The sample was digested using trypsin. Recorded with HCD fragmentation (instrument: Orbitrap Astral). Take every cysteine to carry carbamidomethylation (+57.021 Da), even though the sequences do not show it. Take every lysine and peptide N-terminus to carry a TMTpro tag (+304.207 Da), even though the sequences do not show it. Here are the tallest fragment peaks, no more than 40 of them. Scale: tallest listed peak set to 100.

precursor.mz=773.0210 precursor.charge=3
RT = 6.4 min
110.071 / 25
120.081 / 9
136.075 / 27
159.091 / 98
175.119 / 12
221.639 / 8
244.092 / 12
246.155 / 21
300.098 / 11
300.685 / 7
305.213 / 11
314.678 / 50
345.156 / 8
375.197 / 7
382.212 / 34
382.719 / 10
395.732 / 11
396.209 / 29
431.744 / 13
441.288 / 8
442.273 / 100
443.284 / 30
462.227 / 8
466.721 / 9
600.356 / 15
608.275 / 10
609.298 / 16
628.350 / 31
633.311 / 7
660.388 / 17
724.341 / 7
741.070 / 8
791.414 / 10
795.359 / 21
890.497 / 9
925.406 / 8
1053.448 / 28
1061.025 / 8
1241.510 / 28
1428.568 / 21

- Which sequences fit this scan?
  1. HWYVGEGMEEGEFSEAR [0.99]

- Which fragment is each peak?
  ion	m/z
H immonium	110.071
F immonium	120.081
Y immonium	136.075
W immonium	159.091
y1	175.119
b1++	221.639
int(GEG)	244.092
y2	246.155
whole tag	305.213
b2++	314.678
y3	375.197
b3++	396.209
b1	442.273
y4	462.227
a2	600.356
y5	609.298
b2	628.350
b3	791.414
y7	795.359
b4	890.497
y9	1053.448
y11	1241.510

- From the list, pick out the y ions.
  y1, y2, y3, y4, y5, y7, y9 and y11.